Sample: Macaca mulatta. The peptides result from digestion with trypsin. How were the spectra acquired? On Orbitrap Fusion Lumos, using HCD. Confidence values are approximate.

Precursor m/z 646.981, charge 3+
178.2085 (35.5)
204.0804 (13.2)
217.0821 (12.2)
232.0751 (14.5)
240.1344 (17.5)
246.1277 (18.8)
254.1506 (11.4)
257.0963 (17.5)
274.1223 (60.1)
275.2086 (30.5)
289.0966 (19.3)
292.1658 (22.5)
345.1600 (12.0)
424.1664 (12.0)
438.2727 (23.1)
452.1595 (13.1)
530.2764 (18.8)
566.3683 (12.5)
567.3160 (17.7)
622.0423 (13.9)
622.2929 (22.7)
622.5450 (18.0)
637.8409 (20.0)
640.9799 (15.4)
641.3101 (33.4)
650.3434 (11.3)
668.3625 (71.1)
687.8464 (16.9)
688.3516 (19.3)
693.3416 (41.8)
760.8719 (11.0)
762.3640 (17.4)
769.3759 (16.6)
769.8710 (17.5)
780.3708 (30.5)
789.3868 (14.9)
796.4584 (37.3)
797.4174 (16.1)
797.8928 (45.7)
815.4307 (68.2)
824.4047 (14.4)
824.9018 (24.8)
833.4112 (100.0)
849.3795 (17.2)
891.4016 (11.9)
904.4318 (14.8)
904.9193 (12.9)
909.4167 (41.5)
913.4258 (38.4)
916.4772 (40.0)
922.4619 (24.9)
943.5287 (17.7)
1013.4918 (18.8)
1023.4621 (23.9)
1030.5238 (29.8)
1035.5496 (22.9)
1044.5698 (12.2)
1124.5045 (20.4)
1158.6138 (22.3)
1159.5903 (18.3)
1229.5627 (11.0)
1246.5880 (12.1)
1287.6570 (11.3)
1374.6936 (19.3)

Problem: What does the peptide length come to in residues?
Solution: 16 amino acid residues.

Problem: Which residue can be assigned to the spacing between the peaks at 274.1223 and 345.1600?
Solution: Peak-to-peak difference 71.0377; matches alanine (A), residue mass 71.0371.

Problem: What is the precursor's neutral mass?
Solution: 1937.921 Da, which is the difference m/z − 1.00728 multiplied by 3.

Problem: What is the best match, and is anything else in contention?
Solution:
#1 LC(cam)AGYSENTFTEYKKK - very strong, 99%

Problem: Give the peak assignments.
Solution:
internal-C(cam)A-CO: 204.0804
internal-SE: 217.0821
internal-C(cam)A: 232.0751
a2: 246.1277
b2: 274.1223
y2: 275.2086
internal-C(cam)AG: 289.0966
internal-YK: 292.1658
b3: 345.1600
internal-C(cam)AGY: 452.1595
y4: 566.3683
p-H2O 3+: 640.9799
p-NH3 3+: 641.3101
y11 2+: 687.8464
y11 2+ 13C: 688.3516
y12-NH3 2+: 760.8719
y12 2+: 769.3759
y12 2+ 13C: 769.8710
y13-NH3 2+: 789.3868
y6: 796.4584
y13 2+: 797.8928
y14-H2O 2+: 824.4047
y14-NH3 2+: 824.9018
y14 2+: 833.4112
y15-NH3 2+: 904.9193
y15 2+: 913.4258
y7: 943.5287
y8: 1044.5698
y9: 1158.6138
y10: 1287.6570
y11: 1374.6936

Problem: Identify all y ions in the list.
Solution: y2, y4, y6, y7, y8, y9, y10, y11, y12, y13, y14 and y15.

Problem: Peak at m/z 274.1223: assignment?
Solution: m/z 274.1223 is assigned as b2, that is, the first 2 residues (LC), charge 1+.

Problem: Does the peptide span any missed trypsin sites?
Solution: 2, located after K14 and K15.

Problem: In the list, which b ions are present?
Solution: b2 and b3.